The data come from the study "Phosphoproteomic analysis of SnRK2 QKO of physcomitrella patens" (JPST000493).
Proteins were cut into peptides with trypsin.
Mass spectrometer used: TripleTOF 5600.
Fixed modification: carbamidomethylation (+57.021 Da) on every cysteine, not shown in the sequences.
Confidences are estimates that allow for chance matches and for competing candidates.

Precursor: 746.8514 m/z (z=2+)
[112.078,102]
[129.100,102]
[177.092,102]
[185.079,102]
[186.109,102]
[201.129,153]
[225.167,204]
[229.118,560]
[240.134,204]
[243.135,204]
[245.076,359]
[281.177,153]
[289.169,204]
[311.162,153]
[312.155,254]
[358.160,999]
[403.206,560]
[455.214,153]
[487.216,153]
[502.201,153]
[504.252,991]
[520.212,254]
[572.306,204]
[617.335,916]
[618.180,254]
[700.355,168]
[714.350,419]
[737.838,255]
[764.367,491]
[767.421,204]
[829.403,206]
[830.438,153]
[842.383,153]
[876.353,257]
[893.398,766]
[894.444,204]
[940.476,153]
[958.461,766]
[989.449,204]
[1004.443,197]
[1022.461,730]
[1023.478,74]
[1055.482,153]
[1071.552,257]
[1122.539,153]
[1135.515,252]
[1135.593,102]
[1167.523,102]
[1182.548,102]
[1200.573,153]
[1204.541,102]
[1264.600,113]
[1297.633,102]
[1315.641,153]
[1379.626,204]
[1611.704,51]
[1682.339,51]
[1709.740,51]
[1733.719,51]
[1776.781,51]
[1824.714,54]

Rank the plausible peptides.
IDEIEEM(ox)LTNNR
Certainty: 99%

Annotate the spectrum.
403.21 [y3]; 504.25 [y4]; 617.34 [y5]; 764.37 [y6]; 893.40 [y7]; 1022.46 [y8]; 1264.60 [y10]; 1379.63 [y11]; 229.12 [b2]; 358.16 [b3]; 876.35 [b7]; 989.45 [b8]; 1204.54 [b10]; 487.22 [y4-NH3]; 958.46 [y8-CH4SO]; 1004.44 [y8-H2O]; 737.84 [prec-H2O++]; 243.14 [internal EI]; 245.08 [internal DE]